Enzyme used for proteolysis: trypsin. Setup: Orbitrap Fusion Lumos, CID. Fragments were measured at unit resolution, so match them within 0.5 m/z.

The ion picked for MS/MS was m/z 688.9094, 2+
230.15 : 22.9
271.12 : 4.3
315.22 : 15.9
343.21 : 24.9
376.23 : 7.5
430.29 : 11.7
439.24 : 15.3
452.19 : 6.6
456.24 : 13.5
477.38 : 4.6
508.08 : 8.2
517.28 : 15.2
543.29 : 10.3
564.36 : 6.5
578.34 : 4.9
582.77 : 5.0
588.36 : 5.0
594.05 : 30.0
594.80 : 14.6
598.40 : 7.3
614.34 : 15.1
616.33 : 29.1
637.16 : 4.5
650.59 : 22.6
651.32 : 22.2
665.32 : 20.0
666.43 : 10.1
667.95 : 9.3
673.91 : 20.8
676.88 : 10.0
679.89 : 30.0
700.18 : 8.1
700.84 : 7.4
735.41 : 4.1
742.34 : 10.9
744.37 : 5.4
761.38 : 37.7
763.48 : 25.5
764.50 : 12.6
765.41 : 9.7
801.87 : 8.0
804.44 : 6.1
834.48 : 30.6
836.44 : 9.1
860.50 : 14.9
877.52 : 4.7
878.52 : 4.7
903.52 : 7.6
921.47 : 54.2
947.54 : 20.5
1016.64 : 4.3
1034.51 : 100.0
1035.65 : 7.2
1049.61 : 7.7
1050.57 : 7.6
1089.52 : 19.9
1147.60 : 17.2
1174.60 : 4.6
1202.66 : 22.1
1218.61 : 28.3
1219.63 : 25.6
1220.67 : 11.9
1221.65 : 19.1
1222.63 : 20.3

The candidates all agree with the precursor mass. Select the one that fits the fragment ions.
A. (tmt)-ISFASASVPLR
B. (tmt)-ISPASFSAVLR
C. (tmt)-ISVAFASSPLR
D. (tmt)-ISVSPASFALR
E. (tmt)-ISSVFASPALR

E
How many b and y ions does each candidate match? 7 for A, 7 for B, 7 for C, 8 for D and 16 for E.

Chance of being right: 99%
Peak identities: 271.12 = y2-NH3+, 315.22 = a1+, 343.21 = b1+, 430.29 = b2+, 439.24 = y4-NH3+, 456.24 = y4+, 517.28 = b3+, 543.29 = y5+, 588.36 = a4+, 598.40 = b4-H2O+, 614.34 = y6+, 616.33 = b4+, 679.89 = p-H2O++, 735.41 = a5+, 744.37 = y7-NH3+, 761.38 = y7+, 763.48 = b5+, 764.50 = b5+ isotope, 834.48 = b6+, 860.50 = y8+, 903.52 = b7-H2O+, 921.47 = b7+, 947.54 = y9+, 1016.64 = y10-H2O+, 1034.51 = y10+, 1035.65 = y10+ isotope, 1089.52 = b9+, 1174.60 = a10+, 1202.66 = b10+